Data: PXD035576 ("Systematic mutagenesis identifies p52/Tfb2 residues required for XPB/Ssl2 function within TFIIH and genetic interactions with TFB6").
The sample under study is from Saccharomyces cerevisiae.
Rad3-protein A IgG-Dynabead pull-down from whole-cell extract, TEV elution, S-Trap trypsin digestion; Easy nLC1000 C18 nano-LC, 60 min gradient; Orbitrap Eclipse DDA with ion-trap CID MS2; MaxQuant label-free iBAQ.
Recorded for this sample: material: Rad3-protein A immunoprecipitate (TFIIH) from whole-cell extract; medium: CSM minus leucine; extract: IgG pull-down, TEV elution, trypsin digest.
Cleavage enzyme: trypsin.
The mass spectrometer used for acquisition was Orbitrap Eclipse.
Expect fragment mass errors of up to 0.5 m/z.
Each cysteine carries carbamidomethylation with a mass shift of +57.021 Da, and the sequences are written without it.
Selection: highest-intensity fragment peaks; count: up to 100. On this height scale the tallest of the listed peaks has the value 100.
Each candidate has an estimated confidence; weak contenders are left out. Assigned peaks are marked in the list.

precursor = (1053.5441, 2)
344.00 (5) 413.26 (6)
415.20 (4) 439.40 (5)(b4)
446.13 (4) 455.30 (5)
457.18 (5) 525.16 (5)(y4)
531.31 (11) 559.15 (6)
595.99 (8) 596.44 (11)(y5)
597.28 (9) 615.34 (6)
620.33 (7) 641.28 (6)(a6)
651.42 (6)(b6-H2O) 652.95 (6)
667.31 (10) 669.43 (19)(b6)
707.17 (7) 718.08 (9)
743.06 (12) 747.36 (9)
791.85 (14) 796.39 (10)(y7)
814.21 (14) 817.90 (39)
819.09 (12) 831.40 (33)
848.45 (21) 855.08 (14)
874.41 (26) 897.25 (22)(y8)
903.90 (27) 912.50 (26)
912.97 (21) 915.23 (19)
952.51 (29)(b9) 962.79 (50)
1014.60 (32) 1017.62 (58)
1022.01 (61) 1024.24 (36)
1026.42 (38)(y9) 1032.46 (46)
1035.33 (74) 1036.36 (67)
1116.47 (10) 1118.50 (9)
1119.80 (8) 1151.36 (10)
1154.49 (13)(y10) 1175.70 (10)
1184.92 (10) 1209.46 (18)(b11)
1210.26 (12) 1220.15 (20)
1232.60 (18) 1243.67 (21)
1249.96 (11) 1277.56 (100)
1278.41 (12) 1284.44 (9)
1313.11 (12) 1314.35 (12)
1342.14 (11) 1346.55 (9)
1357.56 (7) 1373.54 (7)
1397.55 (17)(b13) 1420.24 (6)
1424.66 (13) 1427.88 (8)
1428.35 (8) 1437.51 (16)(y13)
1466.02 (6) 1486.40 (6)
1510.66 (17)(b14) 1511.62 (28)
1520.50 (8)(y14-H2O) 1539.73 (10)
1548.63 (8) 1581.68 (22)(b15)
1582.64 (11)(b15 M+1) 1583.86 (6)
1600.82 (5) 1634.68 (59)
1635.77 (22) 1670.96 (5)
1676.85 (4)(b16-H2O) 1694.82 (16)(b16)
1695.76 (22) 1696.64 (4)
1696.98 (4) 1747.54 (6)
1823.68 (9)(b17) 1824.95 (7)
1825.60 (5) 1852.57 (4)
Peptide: LILVETPDAQETSLALETY - 90%
PTMs: none
Formula: C94H152N20O34
Monoisotopic mass: 2105.0780 Da
Cleavages seen: 11 of 18
From protein: General transcription and DNA repair factor IIH helicase subunit XPD/RAD3 (RAD3, P06839)
Residues: 568-586
Specificity: one end was not made by the enzyme